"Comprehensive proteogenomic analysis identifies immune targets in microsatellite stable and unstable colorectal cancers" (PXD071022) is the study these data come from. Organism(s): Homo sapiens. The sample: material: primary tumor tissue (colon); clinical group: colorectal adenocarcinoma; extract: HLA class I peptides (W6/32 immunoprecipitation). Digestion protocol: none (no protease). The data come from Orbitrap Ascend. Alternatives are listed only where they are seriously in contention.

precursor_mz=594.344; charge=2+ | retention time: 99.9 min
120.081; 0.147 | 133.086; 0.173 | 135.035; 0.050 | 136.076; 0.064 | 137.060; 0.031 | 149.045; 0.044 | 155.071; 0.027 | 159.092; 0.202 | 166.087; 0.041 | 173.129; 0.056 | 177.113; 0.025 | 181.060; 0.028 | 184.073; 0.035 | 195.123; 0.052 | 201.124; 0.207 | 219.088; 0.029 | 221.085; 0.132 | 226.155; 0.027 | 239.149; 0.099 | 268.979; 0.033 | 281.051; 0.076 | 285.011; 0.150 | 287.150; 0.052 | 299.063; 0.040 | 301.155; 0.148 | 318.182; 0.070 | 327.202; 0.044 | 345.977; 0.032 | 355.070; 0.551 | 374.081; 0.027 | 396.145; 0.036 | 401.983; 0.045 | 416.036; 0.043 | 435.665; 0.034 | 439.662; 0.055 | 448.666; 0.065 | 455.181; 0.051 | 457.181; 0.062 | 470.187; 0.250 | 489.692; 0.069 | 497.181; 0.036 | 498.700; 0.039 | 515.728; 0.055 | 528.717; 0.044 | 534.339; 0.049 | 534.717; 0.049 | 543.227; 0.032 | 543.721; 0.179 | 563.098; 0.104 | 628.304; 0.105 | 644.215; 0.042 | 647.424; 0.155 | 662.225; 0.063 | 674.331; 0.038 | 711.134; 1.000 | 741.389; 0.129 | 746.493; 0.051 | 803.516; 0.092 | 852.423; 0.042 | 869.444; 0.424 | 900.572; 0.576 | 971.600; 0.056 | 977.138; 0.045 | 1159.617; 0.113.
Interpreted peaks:
900.572 y8
647.424 y5
120.081 imm F
803.516 y7
971.600 y9
746.493 y6
534.339 y4
166.087 y1
Candidate: ESAPGVLIVRF, 99%
Calculated monoisotopic mass: 1186.6710 Da
Share of listed intensity explained: 17%
Bond coverage: 7 of 10
From protein: Zinc finger protein 892 (ZNF892, A0A087WUV0)
Residues: 121-131
Protein's organism: Homo sapiens
Stretches of unproven order: E1-S2, I8-R10